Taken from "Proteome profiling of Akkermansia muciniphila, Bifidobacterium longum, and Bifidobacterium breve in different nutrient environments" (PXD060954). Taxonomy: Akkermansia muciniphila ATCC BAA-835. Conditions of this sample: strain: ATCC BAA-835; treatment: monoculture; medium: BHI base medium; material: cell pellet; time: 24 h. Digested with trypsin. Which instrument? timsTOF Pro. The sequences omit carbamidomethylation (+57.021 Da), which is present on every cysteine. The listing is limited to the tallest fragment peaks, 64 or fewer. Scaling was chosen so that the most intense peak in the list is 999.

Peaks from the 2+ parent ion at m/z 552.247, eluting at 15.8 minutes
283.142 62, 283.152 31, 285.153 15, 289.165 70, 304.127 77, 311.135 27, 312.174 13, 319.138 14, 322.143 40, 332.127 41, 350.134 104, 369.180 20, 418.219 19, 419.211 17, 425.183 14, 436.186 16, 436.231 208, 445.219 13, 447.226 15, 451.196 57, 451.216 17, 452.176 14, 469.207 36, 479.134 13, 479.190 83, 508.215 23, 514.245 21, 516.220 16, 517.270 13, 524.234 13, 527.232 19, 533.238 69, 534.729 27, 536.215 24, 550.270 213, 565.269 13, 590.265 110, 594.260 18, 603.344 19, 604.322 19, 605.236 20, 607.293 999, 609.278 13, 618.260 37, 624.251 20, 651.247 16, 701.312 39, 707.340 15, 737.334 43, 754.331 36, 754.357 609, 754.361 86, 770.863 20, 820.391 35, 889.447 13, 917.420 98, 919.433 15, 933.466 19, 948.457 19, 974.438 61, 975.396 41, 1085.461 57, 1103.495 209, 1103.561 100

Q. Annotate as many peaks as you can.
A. y6 at 607.293 | y5 at 550.270 | y4 at 436.231 | y6-17 at 590.265 | b3 at 350.134 | y8 at 917.420 | y7 at 754.361 | b4-18 at 479.190 | y3 at 289.165 | y5-17 at 533.238 | YF-28 internal at 283.142 | y9 at 974.438 | y7-17 at 737.334 | b3-18 at 332.127 | a3 at 322.143 | YF internal at 311.135 | b5-18 at 536.215 | y4-18 at 418.219 | y4-17 at 419.211 | b6-17 at 651.247 | FGN internal at 319.138 | GYFG internal at 425.183

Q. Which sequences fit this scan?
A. EGYFGNFGGR
Reliability: 99%

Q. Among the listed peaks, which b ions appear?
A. b3.